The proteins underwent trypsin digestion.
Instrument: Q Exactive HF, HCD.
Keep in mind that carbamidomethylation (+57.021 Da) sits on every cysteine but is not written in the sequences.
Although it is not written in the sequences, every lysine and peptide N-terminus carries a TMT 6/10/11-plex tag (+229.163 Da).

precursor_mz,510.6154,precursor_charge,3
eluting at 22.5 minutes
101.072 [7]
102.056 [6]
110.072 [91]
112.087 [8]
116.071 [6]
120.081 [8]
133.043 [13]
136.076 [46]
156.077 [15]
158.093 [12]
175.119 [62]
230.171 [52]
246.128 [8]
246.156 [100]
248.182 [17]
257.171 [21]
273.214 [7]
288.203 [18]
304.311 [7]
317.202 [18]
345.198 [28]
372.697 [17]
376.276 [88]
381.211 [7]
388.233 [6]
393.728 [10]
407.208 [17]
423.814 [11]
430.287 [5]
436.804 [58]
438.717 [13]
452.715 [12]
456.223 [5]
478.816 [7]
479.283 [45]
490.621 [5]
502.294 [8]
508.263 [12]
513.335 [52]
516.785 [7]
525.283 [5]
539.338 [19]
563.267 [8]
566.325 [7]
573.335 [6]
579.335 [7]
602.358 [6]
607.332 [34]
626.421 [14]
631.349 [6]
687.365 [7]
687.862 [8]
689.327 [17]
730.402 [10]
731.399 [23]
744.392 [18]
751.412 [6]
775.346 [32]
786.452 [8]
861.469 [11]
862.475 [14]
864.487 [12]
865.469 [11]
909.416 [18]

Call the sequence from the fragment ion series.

A neutral mass of 1528.824 Da follows from the precursor at m/z 510.6154 with charge 3+.

y series (read from the C-terminus; start 19.018, water plus a proton):
y1 376.276: +357.258 = K(+229.16)
y2 513.335: +137.059 = H
y3 626.421: +113.086 = L/I
y4 786.452: +160.031 = C(+57.02)
MH+ minus the last y ion: 743.38 = a gap (residues unknown)

b fragments, read from the N-terminus, starting with one proton (1.007):
b1 345.198: +344.191 = D with the terminal +229.16
b2 508.263: +163.065 = Y
b3 607.332: +99.069 = V
b4 744.392: +137.060 = H

The peptide assignment is DYVHCLHK, for which the calculated mass is 1528.823 Da. The mass differences alone cannot distinguish L from I.

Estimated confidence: secure
Ions assigned: [(376.276, "y1"), (513.335, "y2"), (257.171, "y2 2+"), (626.421, "y3"), (786.452, "y4"), (393.728, "y4 2+"), (345.198, "b1"), (508.263, "b2"), (607.332, "b3"), (744.392, "b4"), (372.697, "b4 2+"), (452.715, "b5 2+"), (317.202, "a1"), (579.335, "a3"), (110.072, "immonium H"), (133.043, "immonium C(cam)"), (136.076, "immonium Y"), (230.171, "cleaved tag")]